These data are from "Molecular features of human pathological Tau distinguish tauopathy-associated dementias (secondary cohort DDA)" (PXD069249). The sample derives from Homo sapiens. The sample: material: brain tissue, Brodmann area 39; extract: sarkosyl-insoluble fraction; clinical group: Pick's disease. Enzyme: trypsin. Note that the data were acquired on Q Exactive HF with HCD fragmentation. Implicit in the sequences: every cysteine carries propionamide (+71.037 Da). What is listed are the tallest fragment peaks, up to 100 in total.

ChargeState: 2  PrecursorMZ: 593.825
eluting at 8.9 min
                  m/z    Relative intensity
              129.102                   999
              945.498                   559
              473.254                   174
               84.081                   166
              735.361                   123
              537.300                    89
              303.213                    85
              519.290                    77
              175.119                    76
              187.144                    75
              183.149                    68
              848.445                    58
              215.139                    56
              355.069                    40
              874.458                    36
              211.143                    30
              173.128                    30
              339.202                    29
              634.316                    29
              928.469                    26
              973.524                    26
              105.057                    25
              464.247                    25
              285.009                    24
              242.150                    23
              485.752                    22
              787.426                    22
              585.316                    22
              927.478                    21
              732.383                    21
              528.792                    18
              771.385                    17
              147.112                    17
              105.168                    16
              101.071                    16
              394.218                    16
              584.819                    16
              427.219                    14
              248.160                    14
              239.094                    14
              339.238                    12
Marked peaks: 84.081 [imm(K-NH3)] | 175.119 [y(1)] | 183.149 [int. PL-CO] | 187.144 [int. LT-CO] | 211.143 [int. PL] | 215.139 [int. LT] | 242.150 [b(2)] | 303.213 [y(2)] | 339.202 [b(3)] | 339.238 [int. KPL] | 427.219 [int. PLTD] | 464.247 [y(8)-H2O++] | 473.254 [y(8)++] | 519.290 [y(4)] | 528.792 [y(9)-NH3++] | 537.300 [y(9)++] | 584.819 [prec-H2O++] | 585.316 [prec-NH3++] | 634.316 [y(5)] | 735.361 [y(6)] | 848.445 [y(7)] | 928.469 [y(8)-NH3] | 945.498 [y(8)]
Peptide: [Acetyl]-AKPLTDSEKR [near certain]
Modifications: acetylation on the N-terminus; Formula: C50H87N15O18; Calculated mass: 1185.6354 Da; Share of listed intensity explained: 57%; Backbone bonds with an ion: 8 of 9; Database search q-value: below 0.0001; Protein match: Glycogen phosphorylase, brain form (PYGB, P11216); Order not shown by the fragments: S7-E8